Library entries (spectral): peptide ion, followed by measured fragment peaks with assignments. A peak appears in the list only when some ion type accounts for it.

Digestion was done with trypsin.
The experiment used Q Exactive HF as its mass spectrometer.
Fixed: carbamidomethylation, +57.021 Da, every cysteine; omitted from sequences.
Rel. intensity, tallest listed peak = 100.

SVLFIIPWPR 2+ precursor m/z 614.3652
[159.1122, 42%] "a2"
[175.1185, 13%] "y1"
[185.1640, 29%] "internal VL-CO"
[187.1069, 52%] "b2"
[213.1584, 8%] "internal VL"
[233.1638, 21%] "internal LF-CO"
[255.1439, 12%] "y2-NH3"
[261.1584, 30%] "internal LF"
[272.1712, 4%] "y2"
[300.1899, 39%] "b3"
[374.2427, 7%] "internal LFI"
[447.2580, 11%] "b4"
[555.3020, 100%] "y4"
[668.3857, 56%] "y5"
[781.4684, 64%] "y6"
[928.5356, 56%] "y7"
[1041.6188, 20%] "y8"
Conf.: almost certain

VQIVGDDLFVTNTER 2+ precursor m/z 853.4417
[175.1181, 34%] "y1"
[185.1639, 17%] "internal IV-CO"
[201.1224, 16%] "internal VT"
[211.1070, 15%] "b2-NH3"
[213.1581, 9%] "internal IV"
[228.1331, 100%] "b2"
[341.2167, 76%] "b3"
[979.5142, 10%] "y8"
[1094.5363, 4%] "y9"
[1266.5884, 83%] "y11"
[1365.6541, 29%] "y12"
[1478.7341, 25%] "y13"
Conf.: almost certain

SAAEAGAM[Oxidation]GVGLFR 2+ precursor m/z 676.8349
[159.0757, 53%] "b2"
[175.1181, 9%] "y1"
[201.0860, 46%] "internal AE"
[230.1124, 52%] "b3"
[272.1231, 24%] "internal AAE"
[322.1859, 15%] "y2"
[341.1437, 14%] "b4-H2O"
[359.1546, 22%] "b4"
[492.2904, 53%] "y4"
[648.3790, 46%] "y6"
[731.4142, 8%] "y7-CH4SO"
[795.4136, 31%] "y7"
[859.4756, 67%] "y9-CH4SO"
[866.4514, 20%] "y8"
[923.4738, 100%] "y9"
[930.5117, 48%] "y10-CH4SO"
[994.5112, 70%] "y10"
[1123.5508, 13%] "y11"
Conf.: almost certain